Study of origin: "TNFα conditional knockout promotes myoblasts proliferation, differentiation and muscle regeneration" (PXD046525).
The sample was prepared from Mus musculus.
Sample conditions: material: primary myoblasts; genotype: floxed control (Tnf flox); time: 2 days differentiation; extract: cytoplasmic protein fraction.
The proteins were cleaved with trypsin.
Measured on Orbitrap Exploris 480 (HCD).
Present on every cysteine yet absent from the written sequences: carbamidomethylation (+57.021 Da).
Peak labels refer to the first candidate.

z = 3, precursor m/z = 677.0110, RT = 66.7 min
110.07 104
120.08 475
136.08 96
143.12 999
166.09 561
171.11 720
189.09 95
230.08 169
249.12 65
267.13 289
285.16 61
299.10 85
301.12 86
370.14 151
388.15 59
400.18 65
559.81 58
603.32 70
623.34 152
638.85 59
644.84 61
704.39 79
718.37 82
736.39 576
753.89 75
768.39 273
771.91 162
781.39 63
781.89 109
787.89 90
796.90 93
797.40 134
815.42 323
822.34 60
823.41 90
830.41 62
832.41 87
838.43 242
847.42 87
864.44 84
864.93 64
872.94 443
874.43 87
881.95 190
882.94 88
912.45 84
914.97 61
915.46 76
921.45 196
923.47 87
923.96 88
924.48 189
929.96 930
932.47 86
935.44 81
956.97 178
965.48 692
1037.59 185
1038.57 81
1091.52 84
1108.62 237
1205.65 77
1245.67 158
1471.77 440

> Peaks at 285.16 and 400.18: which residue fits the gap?
The observed gap, 115.02, agrees with the residue mass of aspartate (D), 115.03.

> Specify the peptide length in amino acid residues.
Length: 19 residues.

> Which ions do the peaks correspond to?
y1 (166.09); y2 (267.13); y7 (768.39); y8 (924.48); y9 (1037.59); y10 (1108.62); y11 (1245.67); y11²⁺ (623.34); y13 (1471.77); y13²⁺ (736.39); y14²⁺ (771.91); y15²⁺ (815.42); y16²⁺ (872.94); y17²⁺ (929.96); y18²⁺ (965.48); b2 (171.11); b3 (285.16); b4 (400.18); b15²⁺ (781.89); b16²⁺ (838.43); b17²⁺ (881.95); b18²⁺ (932.47); y2-H2O (249.12); y17-NH3²⁺ (921.45); y18-NH3²⁺ (956.97); b18-H2O²⁺ (923.47); b18-NH3²⁺ (923.96); a2 (143.12); int ST (189.09); int ND (230.08); int AND (301.12); int ANDS (388.15); int PEHALR (704.39); imm H (110.07); imm F (120.08)

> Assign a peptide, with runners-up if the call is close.
1. VANDSAPEHALRPGFLSTF - 0.99